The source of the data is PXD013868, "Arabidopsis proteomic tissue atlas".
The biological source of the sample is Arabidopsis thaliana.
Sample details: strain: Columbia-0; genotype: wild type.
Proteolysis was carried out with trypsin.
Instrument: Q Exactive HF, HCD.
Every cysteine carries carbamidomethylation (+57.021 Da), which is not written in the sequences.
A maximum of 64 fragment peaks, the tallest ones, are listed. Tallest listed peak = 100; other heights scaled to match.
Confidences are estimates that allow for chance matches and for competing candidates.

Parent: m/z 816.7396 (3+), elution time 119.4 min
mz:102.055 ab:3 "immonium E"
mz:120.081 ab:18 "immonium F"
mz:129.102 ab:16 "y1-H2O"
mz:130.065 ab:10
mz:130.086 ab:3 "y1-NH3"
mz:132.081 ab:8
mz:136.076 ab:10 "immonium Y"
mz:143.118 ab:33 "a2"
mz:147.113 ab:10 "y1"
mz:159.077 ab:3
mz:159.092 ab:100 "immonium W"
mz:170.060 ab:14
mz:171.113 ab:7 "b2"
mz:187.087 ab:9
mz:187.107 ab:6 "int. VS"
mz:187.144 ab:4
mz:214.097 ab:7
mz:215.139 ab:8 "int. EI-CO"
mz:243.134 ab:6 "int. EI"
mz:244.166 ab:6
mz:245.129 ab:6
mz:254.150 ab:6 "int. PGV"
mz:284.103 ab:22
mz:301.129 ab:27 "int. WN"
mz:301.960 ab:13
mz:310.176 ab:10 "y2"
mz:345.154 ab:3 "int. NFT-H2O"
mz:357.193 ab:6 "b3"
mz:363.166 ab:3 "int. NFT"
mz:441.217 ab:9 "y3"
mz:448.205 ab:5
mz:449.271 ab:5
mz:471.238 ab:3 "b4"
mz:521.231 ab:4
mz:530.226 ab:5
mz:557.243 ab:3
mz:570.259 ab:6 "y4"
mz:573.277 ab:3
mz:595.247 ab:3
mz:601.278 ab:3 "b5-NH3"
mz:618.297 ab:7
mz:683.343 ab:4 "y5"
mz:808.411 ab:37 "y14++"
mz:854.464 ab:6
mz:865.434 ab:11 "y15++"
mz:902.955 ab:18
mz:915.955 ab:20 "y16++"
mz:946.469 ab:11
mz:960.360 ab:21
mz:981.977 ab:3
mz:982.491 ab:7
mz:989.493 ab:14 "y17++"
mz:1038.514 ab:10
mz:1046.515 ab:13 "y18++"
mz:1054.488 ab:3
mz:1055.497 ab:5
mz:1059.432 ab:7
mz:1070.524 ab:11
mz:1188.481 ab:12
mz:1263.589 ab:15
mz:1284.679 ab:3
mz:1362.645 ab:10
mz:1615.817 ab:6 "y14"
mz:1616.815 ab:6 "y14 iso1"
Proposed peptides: {"GIWNFTNPGVVSHNEILEMYK": "near certain, 99%"}
Formula: C112H166N28O32S
Monoisotopic mass: 2447.1944 Da
Bonds covered: 11 of 20
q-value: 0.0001
Order not fixed by the main ion series: G1-I2, P8-I16